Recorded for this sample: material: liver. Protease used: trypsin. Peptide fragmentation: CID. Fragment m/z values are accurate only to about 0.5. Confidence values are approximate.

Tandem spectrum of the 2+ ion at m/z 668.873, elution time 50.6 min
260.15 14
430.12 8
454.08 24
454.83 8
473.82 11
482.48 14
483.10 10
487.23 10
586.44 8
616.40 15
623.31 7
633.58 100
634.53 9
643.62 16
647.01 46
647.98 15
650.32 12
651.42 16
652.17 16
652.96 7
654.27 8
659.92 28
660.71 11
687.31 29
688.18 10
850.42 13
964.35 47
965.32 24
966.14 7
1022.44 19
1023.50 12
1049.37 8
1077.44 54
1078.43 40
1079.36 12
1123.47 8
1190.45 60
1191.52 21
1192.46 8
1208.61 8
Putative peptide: (cam)-RTPFGAYGGLLK (confidence 0.75)
Measured neutral mass: 1335.731 Da
Peak identities: y2 (260.15) | y4 (430.12) | y5 (487.23) | b5 (616.40) | y6 (650.32) | p-H2O²⁺ (659.92) | b6 (687.31) | b6 M+1 (688.18) | b7 (850.42) | b9 (964.35) | b9 M+1 (965.32) | y10 (1022.44) | y10 M+1 (1023.50) | a10 (1049.37) | b10 (1077.44) | b10 M+1 (1078.43) | y11 (1123.47) | b11 (1190.45) | b11 M+1 (1191.52)